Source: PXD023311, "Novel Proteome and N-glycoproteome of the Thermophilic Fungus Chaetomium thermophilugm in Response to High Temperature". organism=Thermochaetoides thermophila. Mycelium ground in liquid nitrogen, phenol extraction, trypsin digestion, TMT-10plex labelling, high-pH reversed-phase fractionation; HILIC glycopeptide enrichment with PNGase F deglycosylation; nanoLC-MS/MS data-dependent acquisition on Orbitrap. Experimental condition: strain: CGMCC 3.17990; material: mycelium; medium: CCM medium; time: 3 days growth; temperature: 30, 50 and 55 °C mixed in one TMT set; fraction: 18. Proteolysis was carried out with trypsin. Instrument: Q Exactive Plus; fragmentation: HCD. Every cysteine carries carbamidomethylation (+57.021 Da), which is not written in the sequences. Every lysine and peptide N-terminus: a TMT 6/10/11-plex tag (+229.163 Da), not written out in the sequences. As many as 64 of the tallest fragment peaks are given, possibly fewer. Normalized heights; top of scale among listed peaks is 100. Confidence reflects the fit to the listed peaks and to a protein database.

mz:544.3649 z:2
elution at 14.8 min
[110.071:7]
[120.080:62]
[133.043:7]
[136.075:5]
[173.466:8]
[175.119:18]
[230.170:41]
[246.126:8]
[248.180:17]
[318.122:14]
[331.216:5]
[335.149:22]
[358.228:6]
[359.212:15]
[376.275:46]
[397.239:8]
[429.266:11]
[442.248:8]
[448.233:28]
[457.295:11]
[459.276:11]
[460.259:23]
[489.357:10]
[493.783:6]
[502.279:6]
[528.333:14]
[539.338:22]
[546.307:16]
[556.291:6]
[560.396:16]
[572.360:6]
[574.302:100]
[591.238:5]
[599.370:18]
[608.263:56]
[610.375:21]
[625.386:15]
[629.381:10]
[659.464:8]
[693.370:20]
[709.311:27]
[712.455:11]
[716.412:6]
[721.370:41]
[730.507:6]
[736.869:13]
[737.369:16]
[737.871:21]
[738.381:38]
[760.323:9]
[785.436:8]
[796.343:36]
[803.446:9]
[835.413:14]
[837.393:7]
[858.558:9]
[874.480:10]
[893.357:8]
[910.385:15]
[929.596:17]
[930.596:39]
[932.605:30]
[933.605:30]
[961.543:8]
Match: GAAVAIK (fairly confident, 90%)
Calculated monoisotopic mass: 1086.7167 Da; Precursor mass error: -1.3 ppm; Cleavages seen: 5 of 6; From protein: non-specific serine/threonine protein kinase (CTHT_0007310, G0RYN4); Observed mass: 1086.715 Da; Order not shown by the fragments: G1-A2
Peak annotations: 230.170 [whole tag], 358.228 [b(2)], 376.275 [y(1)], 429.266 [b(3)], 489.357 [y(2)], 528.333 [b(4)], 560.396 [y(3)], 599.370 [b(5)], 659.464 [y(4)], 712.455 [b(6)], 730.507 [y(5)]
Probably mixed in: ETNFNSTCICR (3+), giving 175.119 [y(1)], 335.149 [y(2)], 448.233 [y(3)], 460.259 [b(2)], 574.302 [b(3)], 608.263 [y(4)], 709.311 [y(5)], 721.370 [b(4)], 796.343 [y(6)], 835.413 [b(5)], 910.385 [y(7)]